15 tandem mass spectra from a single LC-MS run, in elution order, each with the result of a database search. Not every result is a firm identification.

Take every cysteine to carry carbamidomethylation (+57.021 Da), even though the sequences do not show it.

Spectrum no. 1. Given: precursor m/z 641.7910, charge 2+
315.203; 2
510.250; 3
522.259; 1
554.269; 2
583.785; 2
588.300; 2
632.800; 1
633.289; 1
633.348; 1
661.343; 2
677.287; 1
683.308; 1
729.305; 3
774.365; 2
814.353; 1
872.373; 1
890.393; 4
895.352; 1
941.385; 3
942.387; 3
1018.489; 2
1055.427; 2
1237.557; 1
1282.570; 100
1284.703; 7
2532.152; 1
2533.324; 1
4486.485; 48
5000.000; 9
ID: ARNPDEMMYR
Probability correct: 0.90
Chemical formula: C52H83N17O17S2
Ion assignments:
1282.570: p
729.305: y(5)
942.387: y(7) isotope
941.385: y(7)
1055.427: y(8)
554.269: b(5)
683.308: b(6)
814.353: b(7)

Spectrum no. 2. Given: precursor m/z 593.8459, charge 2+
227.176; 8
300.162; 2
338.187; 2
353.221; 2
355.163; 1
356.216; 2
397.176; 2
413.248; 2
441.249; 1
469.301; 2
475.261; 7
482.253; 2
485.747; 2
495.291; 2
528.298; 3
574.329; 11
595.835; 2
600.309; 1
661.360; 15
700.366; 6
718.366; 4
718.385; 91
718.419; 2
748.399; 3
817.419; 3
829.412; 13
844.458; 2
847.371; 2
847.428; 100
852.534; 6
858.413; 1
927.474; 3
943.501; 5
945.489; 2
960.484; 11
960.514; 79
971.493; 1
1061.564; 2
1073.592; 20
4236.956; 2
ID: ILIEGSVNSVR
Probability correct: 0.99
Chemical formula: C51H91N15O17
Ion assignments:
847.428: y(8)
718.385: y(7)
960.514: y(9)
1073.592: y(10)
661.360: y(6)
829.412: y(8)-18
574.329: y(5)
227.176: b(2)
475.261: y(4)
700.366: y(7)-18
528.298: y(10)-18(2+)
469.301: b(4)
356.216: int LIE

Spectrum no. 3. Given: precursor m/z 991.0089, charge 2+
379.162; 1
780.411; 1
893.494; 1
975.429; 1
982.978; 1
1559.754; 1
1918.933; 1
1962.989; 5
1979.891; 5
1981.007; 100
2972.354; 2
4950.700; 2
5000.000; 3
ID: SYQLMNHTILSTSTVASK
Probability correct: 0.50
Other possibilities: SYQIMNHTILSTSTVASK (prob. 0.10); another sequence or form (prob. 0.40)
These differ only by I and L, which have the same mass.
Ion assignments under the best match:
1981.007: p
893.494: y(9)
780.411: y(8)
975.429: b(8)
379.162: b(3)
1559.754: b(14)-18

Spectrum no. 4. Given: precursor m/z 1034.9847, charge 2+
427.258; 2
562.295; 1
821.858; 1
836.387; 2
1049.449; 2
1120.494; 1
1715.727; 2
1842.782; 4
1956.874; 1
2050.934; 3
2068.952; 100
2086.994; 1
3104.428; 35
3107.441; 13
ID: IIEAMYDLANEEDRSGDK
Probability correct: 0.90
Chemical formula: C86H137N23O34S
Ion assignments:
2068.952: p
1842.782: y(16)
836.387: b(7)
427.258: b(4)
1049.449: y(9)
562.295: y(5)
821.858: y(14)(2+)
1120.494: y(10)

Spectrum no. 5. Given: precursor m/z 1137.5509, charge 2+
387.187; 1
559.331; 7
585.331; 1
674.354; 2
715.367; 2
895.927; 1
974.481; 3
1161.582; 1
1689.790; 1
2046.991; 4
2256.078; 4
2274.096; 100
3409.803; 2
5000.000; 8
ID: VETGVVEGDEVSVHYDPMIAK
Probability correct: 0.90
Chemical formula: C99H156N24O35S
Ion assignments:
2274.096: p
559.331: y(5)
974.481: y(8)
674.354: y(6)
387.187: b(4)
585.331: b(6)
1689.790: y(15)

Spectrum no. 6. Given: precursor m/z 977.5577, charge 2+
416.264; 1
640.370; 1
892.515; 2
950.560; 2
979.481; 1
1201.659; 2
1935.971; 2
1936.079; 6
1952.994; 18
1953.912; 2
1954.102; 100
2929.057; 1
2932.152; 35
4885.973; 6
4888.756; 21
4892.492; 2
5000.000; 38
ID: AVVQELINHGHQVLGLAR
Probability correct: 0.90
Chemical formula: C86H144N28O24
Ion assignments:
1954.102: p
892.515: y(16)(2+)
1201.659: y(11)
950.560: y(9)
640.370: b(6)
416.264: y(4)

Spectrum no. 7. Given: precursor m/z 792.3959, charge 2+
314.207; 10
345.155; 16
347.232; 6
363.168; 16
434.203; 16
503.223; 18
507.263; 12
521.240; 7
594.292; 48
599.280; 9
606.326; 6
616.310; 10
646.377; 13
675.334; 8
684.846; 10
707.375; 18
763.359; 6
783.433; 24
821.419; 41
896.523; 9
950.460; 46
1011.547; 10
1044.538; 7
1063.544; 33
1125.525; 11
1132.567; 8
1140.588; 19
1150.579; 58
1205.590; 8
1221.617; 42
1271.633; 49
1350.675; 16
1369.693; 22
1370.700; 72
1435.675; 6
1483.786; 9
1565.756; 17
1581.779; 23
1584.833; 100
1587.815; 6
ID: NTFASLENISCSIK
Probability correct: 0.99
Chemical formula: C67H110N18O24S
Ion assignments:
1150.579: y(10)
594.292: y(5)
950.460: y(8)
1221.617: y(11)
821.419: y(7)
1063.544: y(9)
503.223: b(5)-18
707.375: y(6)
363.168: b(3)
345.155: b(3)-18
434.203: b(4)
1350.675: y(12)-18
507.263: y(4)
616.310: b(6)-18
684.846: y(12)(2+)
1132.567: y(10)-18
521.240: b(5)
763.359: b(7)
347.232: y(3)

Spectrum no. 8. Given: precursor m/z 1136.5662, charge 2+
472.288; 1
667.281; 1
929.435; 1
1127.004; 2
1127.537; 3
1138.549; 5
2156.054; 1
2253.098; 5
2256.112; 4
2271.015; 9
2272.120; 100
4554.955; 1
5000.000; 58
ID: DHTNAQFSSLADITAIDVPTR
Probability correct: 0.60
Other possibilities: another sequence or form (prob. 0.40)
Ion assignments:
2272.120: p
1127.537: p-18(2+)
472.288: y(4)
667.281: b(6)

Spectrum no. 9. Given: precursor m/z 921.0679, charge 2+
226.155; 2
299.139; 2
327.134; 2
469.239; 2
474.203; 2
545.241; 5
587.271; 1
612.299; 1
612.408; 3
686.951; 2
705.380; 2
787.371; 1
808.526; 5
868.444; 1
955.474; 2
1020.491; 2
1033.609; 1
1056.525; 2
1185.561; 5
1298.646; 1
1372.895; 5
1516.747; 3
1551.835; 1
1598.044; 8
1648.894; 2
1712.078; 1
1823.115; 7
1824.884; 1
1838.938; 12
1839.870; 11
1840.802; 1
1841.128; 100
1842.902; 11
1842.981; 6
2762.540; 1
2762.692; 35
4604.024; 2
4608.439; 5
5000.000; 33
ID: ENPKPQLLLPVPLVGVK
Probability correct: 0.90
Chemical formula: C87H149N21O22
Ion assignments:
1841.128: p
1598.044: y(15)
1372.895: y(13)
808.526: y(8)
612.408: y(6)
469.239: b(4)
686.951: y(13)(2+)
1712.078: y(16)
1033.609: b(9)
Likely interfering peptide: YYFAIETSYGTTADLK/2 at m/z 921.95, with b(2) 327.134, b(3) 474.203, b(4) 545.241, y(7) 705.380, b(6) 787.371, y(8) 868.444, y(9) 955.474, y(10) 1056.525, y(11) 1185.561, y(12) 1298.646, y(14) 1516.747

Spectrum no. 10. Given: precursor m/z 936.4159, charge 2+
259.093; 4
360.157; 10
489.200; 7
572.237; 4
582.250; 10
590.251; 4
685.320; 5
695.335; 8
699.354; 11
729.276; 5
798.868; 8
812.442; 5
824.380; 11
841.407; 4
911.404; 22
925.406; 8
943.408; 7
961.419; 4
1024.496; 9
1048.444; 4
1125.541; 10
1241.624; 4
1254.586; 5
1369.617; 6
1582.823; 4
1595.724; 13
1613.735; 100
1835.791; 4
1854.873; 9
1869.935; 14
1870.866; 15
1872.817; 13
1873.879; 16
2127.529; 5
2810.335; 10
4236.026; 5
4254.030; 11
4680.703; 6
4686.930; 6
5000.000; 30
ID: EEPFDETLSELDEYR
Probability correct: 0.99
Chemical formula: C81H118N18O33
Ion assignments:
1613.735: y(13)
911.404: y(7)
1595.724: y(13)-18
824.380: y(6)
360.157: int PFD
582.250: y(4)
1125.541: y(9)
1024.496: y(8)
798.868: y(13)-17(2+)
695.335: y(5)
489.200: int EPFD
943.408: b(8)-18
1369.617: y(11)
729.276: b(6)-18
1254.586: y(10)
685.320: y(11)(2+)
961.419: b(8)
259.093: b(2)
1048.444: b(9)
590.251: int PFDET

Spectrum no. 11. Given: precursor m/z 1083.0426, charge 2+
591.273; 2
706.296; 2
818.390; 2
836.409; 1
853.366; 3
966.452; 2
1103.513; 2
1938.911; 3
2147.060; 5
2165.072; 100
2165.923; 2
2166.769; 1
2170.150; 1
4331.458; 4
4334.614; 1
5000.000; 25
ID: LIEYTDTILHIFDTNGDGK
Probability correct: 0.90
Chemical formula: C97H149N23O33
Ion assignments:
2165.072: p
1938.911: y(17)
853.366: y(8)
1103.513: y(10)
966.452: y(9)
591.273: y(6)
818.390: b(7)-18
706.296: y(7)
836.409: b(7)

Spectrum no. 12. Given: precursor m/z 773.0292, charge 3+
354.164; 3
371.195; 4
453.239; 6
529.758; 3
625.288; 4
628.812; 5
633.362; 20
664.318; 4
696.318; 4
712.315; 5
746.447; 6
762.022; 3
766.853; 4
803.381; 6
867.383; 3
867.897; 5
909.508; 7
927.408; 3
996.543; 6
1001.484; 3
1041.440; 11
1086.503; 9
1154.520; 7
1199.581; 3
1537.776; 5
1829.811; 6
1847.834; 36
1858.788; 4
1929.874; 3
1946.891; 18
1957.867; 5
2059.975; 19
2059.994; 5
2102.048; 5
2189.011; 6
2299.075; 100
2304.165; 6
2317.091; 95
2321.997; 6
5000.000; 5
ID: QEILNEAEHVLDDVSDEFSK
Probability correct: 0.90
Chemical formula: C99H153N25O39
Ion assignments:
2317.091: p
2059.975: y(18)
1946.891: y(17)
1041.440: y(9)
1086.503: y(19)-17(2+)
1154.520: y(10)
2189.011: y(19)
803.381: b(14)(2+)
712.315: y(6)
371.195: b(3)
625.288: y(5)
354.164: b(3)-17
1929.874: y(17)-17

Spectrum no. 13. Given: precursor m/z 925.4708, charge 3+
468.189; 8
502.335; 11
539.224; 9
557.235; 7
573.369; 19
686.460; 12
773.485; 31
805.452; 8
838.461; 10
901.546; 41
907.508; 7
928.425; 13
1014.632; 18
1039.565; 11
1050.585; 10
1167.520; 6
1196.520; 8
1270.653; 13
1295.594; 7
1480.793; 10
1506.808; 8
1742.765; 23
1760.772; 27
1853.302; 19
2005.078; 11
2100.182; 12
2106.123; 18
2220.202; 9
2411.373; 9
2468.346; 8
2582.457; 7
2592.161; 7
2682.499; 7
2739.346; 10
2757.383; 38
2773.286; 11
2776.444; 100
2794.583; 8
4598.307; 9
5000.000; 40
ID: EDFEQYREVVYSNTIQSLATIIR
Probability correct: 0.90
Chemical formula: C123H192N32O41
Ion assignments:
901.546: y(8)
773.485: y(7)
1760.772: b(14)
1742.765: b(14)-18
573.369: y(5)
1014.632: y(9)
928.425: b(15)-18(2+)
686.460: y(6)
502.335: y(4)
1196.520: b(9)
1295.594: b(10)

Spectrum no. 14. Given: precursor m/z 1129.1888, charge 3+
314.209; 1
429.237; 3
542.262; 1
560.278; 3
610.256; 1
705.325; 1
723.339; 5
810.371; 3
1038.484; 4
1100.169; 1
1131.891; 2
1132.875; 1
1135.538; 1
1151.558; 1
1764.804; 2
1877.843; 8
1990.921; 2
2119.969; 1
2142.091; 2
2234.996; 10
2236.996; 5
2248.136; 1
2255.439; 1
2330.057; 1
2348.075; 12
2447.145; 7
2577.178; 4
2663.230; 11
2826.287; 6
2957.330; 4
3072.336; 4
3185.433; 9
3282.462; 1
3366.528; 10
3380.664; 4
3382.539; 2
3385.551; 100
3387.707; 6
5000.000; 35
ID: SLIDMYSEVLDELNDYDTNYNIQDHLPR
Probability correct: 0.45
Other possibilities: SLIDMYSEVLDELNEYDTNYNVQDHLPR (prob. 0.45)
Another sequence also explains some of the peaks.
Ion assignments under the best match:
3385.551: p
2348.075: y(19)
2663.230: y(22)
2234.996: y(18)
3185.433: y(26)
1877.843: y(15)
2447.145: y(20)
2826.287: y(23)
723.339: b(6)
1038.484: b(9)
3072.336: y(25)
2957.330: y(24)
560.278: b(5)
429.237: b(4)
810.371: b(7)
1990.921: y(16)
1151.558: b(10)
314.209: b(3)
542.262: b(5)-18
2119.969: y(17)
705.325: b(6)-18
2330.057: y(19)-18

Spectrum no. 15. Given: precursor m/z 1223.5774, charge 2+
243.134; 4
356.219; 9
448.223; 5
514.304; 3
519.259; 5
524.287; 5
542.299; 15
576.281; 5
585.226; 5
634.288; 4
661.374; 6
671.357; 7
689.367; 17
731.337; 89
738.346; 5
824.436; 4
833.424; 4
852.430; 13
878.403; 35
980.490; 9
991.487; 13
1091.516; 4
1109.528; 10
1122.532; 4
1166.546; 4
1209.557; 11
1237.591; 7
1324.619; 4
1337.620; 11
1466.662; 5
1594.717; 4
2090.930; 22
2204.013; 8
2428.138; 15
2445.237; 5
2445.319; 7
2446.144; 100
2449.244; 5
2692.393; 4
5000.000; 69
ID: ELLWFYQEGASMIFPDAWDK
Probability correct: 0.99
Chemical formula: C117H160N24O32S
Ion assignments:
2446.144: p
731.337: y(6)
878.403: y(7)
2090.930: y(17)
689.367: b(5)
542.299: b(4)
991.487: y(8)
852.430: b(6)
1209.557: y(10)
1337.620: y(12)
1109.528: b(8)
356.219: b(3)
980.490: b(7)
2204.013: y(18)
671.357: b(5)-18
1237.591: b(10)
661.374: a(5)
448.223: y(3)
1466.662: y(13)
585.226: int PDAWD
524.287: b(4)-18
519.259: y(4)
1122.532: y(9)
824.436: a(6)
1166.546: b(9)
243.134: b(2)
1594.717: y(14)
1324.619: b(11)
634.288: y(5)
1091.516: b(8)-18
514.304: a(4)

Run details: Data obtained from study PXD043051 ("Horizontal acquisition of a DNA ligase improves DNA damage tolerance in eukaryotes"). Sample organism: Adineta vaga. Bdelloid rotifer Adineta vaga was exposed to X-ray radiation and its soluble proteome was compared with non-irradiated animals at several times after irradiation. The aim was to find proteins induced by ionizing radiation, such as a horizontally acquired DNA ligase. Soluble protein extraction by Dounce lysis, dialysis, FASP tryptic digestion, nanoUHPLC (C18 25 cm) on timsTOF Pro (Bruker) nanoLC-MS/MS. Conditions of this sample: material: whole animal soluble protein extract. Digested with trypsin. Analysis was carried out on timsTOF Pro.